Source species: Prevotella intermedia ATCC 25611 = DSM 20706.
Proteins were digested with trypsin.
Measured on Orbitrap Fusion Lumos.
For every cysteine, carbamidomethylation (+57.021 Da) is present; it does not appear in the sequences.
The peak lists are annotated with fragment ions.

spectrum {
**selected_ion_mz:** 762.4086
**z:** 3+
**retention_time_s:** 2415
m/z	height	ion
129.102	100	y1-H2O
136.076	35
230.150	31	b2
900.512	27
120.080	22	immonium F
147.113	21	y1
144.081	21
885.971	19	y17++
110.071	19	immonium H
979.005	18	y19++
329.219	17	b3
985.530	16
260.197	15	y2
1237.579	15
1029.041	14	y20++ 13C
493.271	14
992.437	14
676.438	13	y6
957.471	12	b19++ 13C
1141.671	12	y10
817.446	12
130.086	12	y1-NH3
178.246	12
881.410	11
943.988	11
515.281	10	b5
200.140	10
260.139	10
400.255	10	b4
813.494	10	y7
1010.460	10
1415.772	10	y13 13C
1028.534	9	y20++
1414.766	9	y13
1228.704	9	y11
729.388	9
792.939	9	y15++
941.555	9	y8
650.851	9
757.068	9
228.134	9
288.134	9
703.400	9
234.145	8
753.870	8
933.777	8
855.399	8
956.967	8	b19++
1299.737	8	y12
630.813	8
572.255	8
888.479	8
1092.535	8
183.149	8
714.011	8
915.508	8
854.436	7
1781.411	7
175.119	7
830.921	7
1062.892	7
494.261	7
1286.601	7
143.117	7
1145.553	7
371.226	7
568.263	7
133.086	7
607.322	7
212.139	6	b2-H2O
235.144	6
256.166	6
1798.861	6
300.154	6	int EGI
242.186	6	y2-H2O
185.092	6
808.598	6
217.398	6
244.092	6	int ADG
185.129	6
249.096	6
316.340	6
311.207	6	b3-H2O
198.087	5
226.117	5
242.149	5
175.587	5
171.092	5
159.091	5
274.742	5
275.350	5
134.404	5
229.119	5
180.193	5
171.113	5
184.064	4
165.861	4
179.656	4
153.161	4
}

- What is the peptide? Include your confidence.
  TKVADGEGIDASSLQHGVFIIK
Reliability: confident

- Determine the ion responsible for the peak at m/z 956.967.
  m/z 956.967: b19++, the first 19 residues (TKVADGEGIDASSLQHGVF), charge 2+.

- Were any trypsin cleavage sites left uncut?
  Yes; the enzyme missed 1, after K2.

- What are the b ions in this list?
  b2, b3, b4, b5 and b19.

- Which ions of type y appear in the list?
  y1, y2, y6, y7, y8, y10, y11, y12, y13, y15, y17, y19 and y20.